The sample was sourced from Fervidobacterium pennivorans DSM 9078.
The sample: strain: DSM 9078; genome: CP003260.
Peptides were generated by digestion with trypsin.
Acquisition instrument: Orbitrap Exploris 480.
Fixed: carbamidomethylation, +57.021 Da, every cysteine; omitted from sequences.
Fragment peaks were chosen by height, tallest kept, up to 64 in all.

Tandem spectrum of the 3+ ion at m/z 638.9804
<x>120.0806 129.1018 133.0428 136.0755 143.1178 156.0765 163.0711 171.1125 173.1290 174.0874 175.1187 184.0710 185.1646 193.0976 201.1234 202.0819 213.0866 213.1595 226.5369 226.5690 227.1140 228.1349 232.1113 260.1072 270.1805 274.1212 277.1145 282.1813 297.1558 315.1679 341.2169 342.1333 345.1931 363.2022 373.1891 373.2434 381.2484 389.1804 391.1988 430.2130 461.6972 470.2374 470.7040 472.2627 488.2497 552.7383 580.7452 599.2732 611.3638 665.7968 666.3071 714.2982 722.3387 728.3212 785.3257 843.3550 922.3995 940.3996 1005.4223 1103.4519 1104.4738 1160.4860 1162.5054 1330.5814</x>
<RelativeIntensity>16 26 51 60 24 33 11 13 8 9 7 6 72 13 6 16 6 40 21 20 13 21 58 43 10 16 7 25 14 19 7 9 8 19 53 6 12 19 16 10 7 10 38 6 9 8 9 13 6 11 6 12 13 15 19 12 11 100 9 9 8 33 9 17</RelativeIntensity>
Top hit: VLCVIGIGYPDEEKDAH
Probability: 0.99
Mods: only the fixed ones; Elemental formula: C84H131N21O28S; Monoisotopic mass: 1913.9193 Da; Explained intensity: 72%; Backbone bonds with an ion: 13 of 16; Species: Fervidobacterium pennivorans; Neutral mass: 1913.919 Da; Peptide ends: one end was not made by the enzyme
Matched peaks:
133.0428  immonium C(cam)
136.0755  immonium Y
143.1178  internal IG-CO
156.0765  y1+
171.1125  internal IG
185.1646  a2+
213.0866  internal PD
213.1595  b2+
227.1140  y2+
228.1349  internal GIG
232.1113  internal CV-CO
260.1072  internal CV
270.1805  internal VIG
274.1212  internal LC
315.1679  internal KDA
341.2169  internal IGIG
345.1931  a3+
373.1891  b3+
391.1988  internal GIGY
430.2130  internal CVIG
461.6972  y8-H2O++
470.2374  y4+
470.7040  y8++
472.2627  b4+
580.7452  y10++
599.2732  y5+
665.7968  y12++
714.2982  internal PDEEKD
722.3387  y13++
728.3212  y6+
843.3550  y7+
922.3995  y8-H2O+
940.3996  y8+
1103.4519  y9+
1160.4860  y10+
1330.5814  y12+